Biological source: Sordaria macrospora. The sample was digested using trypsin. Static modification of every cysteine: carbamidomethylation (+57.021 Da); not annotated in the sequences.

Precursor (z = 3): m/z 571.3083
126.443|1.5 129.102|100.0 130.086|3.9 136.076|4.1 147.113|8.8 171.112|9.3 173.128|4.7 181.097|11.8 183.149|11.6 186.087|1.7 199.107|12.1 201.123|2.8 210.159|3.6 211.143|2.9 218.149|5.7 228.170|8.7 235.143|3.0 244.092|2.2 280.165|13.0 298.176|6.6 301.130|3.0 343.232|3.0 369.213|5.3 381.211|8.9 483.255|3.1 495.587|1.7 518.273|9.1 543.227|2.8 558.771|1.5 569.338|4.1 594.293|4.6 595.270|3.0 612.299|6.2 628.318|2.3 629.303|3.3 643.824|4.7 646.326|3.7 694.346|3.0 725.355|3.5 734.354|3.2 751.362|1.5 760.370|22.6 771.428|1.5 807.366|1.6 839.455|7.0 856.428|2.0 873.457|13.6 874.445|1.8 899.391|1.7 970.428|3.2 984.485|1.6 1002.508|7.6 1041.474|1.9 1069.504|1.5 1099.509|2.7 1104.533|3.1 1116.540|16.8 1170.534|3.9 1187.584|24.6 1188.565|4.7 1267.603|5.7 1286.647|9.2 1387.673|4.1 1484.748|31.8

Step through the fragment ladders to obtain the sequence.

The neutral mass is 1710.903 Da for the 3+ precursor at m/z 571.3083.

We read the y series from the C-terminus, starting from water plus a proton (19.018):
y1 147.113: +128.095 = K
y2 218.149: +71.036 = A
y3 381.211: +163.062 = Y
y4 518.273: +137.062 = H
y5 646.326: +128.053 = Q
y6 760.370: +114.044 = N
y7 873.457: +113.087 = L/I
y8 1002.508: +129.051 = E
y9 1116.540: +114.032 = N
y10 1187.584: +71.044 = A
y11 1286.647: +99.063 = V
y13 1484.748: +198.101 = a gap consistent with P + T
Step from the final y ion to the whole peptide (MH+): 227.16 = a gap consistent with K + V

b series read N-terminus first; origin at a proton (1.007):
b2 228.170: +227.163 = a gap consistent with K + V
b 839.455: +611.285 = an unassigned stretch

Putting the steps together: [227.163 Da][198.101 Da]VANELNQHYAK. This is not a full sequence. I and L are not distinguished.

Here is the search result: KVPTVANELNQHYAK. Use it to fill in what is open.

KV accounts for the 227.163 gap (calc. 227.163).
PT accounts for the 198.101 gap (calc. 198.100).
Its calculated mass is 1710.905 Da, and the precursor gives 1710.903.

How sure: 99%
Matched peaks:
ion	m/z
y1	147.113
y2	218.149
y3	381.211
y4	518.273
y5	646.326
y6	760.370
y7	873.457
y8	1002.508
y9	1116.540
y9(2+)	558.771
y10	1187.584
y10(2+)	594.293
y11	1286.647
y11(2+)	643.824
y12	1387.673
y12(2+)	694.346
y13	1484.748
y13(3+)	495.587
b2	228.170
b8	839.455
y1-H2O	129.102
y1-NH3	130.086
y2-NH3	201.123
y5-NH3	629.303
y7-NH3	856.428
y8-H2O	984.485
y9-NH3	1099.509
y10-NH3	1170.534
y13-NH3(2+)	734.354
b2-H2O	210.159
b2-NH3	211.143
internal-VA	171.112
internal-PT-H2O	181.097
internal-AN	186.087
internal-PT	199.107
internal-NE	244.092
internal-VPT-H2O	280.165
internal-VPT	298.176
internal-HY	301.130
internal-PTVA	369.213
internal-PTVAN	483.255
internal-NQHY	543.227
internal-PTVANE	612.299
imm Y	136.076